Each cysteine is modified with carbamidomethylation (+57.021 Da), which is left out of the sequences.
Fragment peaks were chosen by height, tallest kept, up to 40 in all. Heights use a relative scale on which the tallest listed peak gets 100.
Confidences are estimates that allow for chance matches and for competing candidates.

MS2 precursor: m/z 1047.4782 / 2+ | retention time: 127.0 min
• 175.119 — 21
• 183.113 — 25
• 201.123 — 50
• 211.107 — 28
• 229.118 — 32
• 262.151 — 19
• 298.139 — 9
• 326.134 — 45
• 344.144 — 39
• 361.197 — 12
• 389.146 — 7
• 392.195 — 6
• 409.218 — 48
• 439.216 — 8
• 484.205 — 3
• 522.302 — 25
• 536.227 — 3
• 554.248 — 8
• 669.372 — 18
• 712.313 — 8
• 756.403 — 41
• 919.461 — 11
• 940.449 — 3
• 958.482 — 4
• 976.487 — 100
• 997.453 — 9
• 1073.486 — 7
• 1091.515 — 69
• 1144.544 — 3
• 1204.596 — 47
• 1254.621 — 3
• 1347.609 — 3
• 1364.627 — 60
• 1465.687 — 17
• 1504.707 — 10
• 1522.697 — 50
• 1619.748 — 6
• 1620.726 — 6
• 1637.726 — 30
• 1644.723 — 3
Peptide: EVDLDGTCLDGYSFIFSR - 0.99
Formula: C92H136N22O32S | Theoretical neutral mass: 2092.9412 Da | Mass error: +0.3 ppm | Bonds covered: 16 of 17 | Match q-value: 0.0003 | Neutral mass: 2092.942 Da
Identified fragments: {"175.119": "y1", "201.123": "a2", "211.107": "b2-H2O", "229.118": "b2", "262.151": "y2", "326.134": "b3-H2O", "344.144": "b3", "389.146": "int CLD", "392.195": "y3-NH3", "409.218": "y3", "439.216": "b4-H2O", "522.302": "y4", "554.248": "b5-H2O", "669.372": "y5", "712.313": "b7-H2O", "756.403": "y6", "919.461": "y7", "958.482": "y8-H2O", "976.487": "y8", "1091.515": "y9", "1204.596": "y10", "1347.609": "y11-NH3", "1364.627": "y11", "1465.687": "y12", "1522.697": "y13", "1637.726": "y14"}

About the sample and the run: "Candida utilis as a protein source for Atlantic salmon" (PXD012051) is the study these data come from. Sample from Salmo salar. Conditions of this sample: material: blood plasma. Protein digestion was performed with trypsin. Acquired on Q Exactive.